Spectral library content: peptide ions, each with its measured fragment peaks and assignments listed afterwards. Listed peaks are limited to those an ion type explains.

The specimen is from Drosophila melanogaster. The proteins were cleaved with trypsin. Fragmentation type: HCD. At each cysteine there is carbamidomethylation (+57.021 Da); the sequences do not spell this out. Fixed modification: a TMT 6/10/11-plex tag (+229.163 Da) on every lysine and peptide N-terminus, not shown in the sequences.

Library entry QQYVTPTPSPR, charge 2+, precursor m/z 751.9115
112.087 13 R-NH3 immonium
136.076 14 Y immonium
158.093 14 y1-NH3
171.113 8 internal TP-CO
175.119 28 y1
181.097 9 internal TP-H2O
185.093 12 internal PS
199.108 14 internal TP
230.170 100 cleaved tag
255.146 89 y2-NH3
272.172 24 y2
330.234 46 a1
342.178 11 y3-NH3
358.229 70 b1
439.231 35 y4-NH3
456.257 25 y4
458.295 15 a2
486.289 78 b2
621.358 26 a3
637.331 13 y6-NH3
649.352 73 b3
654.359 37 y6
720.426 14 a4
742.910 8 parent-H2O^2+
743.401 18 parent-NH3^2+
748.421 84 b4
755.406 21 y7
821.475 8 a5
831.456 12 b5-H2O
849.469 79 b5
854.475 33 y8
1017.538 32 y9
1019.572 11 a7
1047.570 24 b7
1128.571 11 y10-NH3
1145.597 36 y10
Chance of being right: 0.99

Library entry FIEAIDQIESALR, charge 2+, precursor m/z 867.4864
101.072 5 Q immonium
112.087 5 R-NH3 immonium
120.081 9 F immonium
157.134 9 internal AI-CO
158.093 13 y1-NH3
159.076 4 internal SA
175.119 50 y1
185.129 8 internal AI
201.087 6 internal EA
215.139 5 internal IE-CO
225.124 4 internal IE-H2O
229.119 6 internal ID
230.171 100 cleaved tag
243.134 17 internal IE
244.093 19 internal DQ
271.177 12 y2-NH3
288.203 5 y2
296.161 4 internal IEA-H2O
300.155 4 internal AID
314.171 15 internal IEA
342.214 4 y3-NH3
349.243 29 a1
357.177 12 internal IDQ
359.240 4 y3
377.238 43 b1
428.214 4 internal AIDQ
429.198 4 internal EAID
446.272 20 y4
462.328 7 a2
490.323 16 b2
591.370 6 a3
619.366 34 b3
688.400 4 y6
690.403 38 b4
798.447 6 y7-H2O
799.431 4 y7-NH3
803.487 9 b5
816.458 21 y7
918.514 23 b6
931.485 5 y8
1046.573 7 b7
1115.608 6 y10
1244.651 4 y11
1357.729 4 y12
Chance of being right: 0.99

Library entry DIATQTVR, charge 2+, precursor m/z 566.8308
112.087 11 R-NH3 immonium
157.109 5 y1-H2O
158.093 25 y1-NH3
173.129 13 internal TV-CO
175.119 100 y1
201.124 14 internal TV
212.103 8 internal TQ-H2O
230.114 11 internal TQ
230.170 44 cleaved tag
257.161 10 y2-NH3
274.188 12 y2
313.151 6 internal TQT-H2O
331.162 5 internal TQT
345.198 50 b1
358.209 7 y3-NH3
375.236 6 y3
430.288 12 a2
458.282 30 b2
529.320 51 b3
557.826 11 parent-H2O^2+
604.344 5 y5
612.357 22 b4-H2O
630.367 37 b4
675.379 20 y6
730.434 10 a5
740.416 7 b5-H2O
758.427 36 b5
788.464 72 y7
831.479 5 a6
841.464 20 b6-H2O
859.474 23 b6
Chance of being right: 0.99